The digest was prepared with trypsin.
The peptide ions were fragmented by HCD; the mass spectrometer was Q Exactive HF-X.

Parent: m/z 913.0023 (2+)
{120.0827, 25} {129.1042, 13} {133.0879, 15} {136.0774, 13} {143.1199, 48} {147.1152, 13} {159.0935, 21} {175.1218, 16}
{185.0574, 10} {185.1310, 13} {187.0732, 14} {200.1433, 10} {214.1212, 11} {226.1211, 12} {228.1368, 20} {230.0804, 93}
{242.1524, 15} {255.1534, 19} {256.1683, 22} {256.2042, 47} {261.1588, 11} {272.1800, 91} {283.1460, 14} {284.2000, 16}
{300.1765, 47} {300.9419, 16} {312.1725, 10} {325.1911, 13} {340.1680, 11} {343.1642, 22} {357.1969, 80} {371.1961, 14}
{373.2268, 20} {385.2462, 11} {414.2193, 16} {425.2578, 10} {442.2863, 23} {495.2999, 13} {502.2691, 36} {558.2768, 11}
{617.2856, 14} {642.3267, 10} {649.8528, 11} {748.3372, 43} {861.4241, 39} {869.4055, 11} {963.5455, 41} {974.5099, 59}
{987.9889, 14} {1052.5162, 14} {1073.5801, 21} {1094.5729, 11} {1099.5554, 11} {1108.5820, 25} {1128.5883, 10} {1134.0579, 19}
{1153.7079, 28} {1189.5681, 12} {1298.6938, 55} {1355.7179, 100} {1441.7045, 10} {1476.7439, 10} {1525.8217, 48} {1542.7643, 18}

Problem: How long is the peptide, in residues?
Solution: 16 residues in total.

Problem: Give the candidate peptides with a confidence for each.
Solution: WIGIGPQVLIMDEPTR
Posterior probability: 99%

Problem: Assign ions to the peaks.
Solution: {"175.1218": "y1", "373.2268": "y3", "502.2691": "y4", "748.3372": "y6", "861.4241": "y7", "974.5099": "y8", "1073.5801": "y9", "1298.6938": "y11", "649.8528": "y11++", "1355.7179": "y12", "1525.8217": "y14", "300.1765": "b2", "357.1969": "b3", "272.1800": "a2", "200.1433": "internal QV-CO", "226.1211": "internal PQ", "228.1368": "internal QV", "283.1460": "internal GPQ", "284.2000": "internal IGI", "325.1911": "internal PQV", "159.0935": "imm. W"}

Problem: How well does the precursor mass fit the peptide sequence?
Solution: Calculated m/z 912.9875 implies an error of +16.2 ppm.

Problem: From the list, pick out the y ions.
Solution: y1, y3, y4, y6, y7, y8, y9, y11, y12 and y14.

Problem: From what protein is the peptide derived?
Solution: Sugar ABC transporter ATP-binding protein (CNY62_01870, A0A1D2LGT5, Brochothrix thermosphacta), residues 406 to 421 (shared; other genes: 1).